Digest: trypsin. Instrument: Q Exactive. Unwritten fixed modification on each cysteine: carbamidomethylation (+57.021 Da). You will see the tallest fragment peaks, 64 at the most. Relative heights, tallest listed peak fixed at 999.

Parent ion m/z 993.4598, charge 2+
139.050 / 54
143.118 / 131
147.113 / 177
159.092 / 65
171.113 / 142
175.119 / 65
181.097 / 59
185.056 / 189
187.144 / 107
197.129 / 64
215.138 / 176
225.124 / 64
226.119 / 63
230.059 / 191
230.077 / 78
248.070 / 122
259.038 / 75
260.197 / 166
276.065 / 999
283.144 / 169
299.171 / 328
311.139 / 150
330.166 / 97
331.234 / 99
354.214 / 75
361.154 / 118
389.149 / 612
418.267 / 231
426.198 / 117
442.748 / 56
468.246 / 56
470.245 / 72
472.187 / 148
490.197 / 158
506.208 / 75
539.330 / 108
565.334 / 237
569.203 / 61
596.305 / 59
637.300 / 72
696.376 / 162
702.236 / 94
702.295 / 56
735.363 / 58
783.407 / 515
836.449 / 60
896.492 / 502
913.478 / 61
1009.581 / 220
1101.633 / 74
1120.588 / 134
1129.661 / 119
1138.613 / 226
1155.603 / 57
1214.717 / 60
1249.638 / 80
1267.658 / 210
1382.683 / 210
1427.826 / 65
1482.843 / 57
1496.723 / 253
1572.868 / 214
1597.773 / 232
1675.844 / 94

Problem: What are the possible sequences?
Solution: {"CDLSNEEEILSMFSAIK": "99%"}

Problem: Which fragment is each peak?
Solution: 147.113 y1; 248.070 a2; 260.197 y2; 276.065 b2; 331.234 y3; 361.154 a3; 389.149 b3; 418.267 y4; 565.334 y5; 696.376 y6; 702.236 b6-17; 783.407 y7; 896.492 y8; 1009.581 y9; 1138.613 y10; 1249.638 y11-18; 1267.658 y11; 1597.773 y14

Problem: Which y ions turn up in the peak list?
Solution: y1, y2, y3, y4, y5, y6, y7, y8, y9, y10, y11 and y14.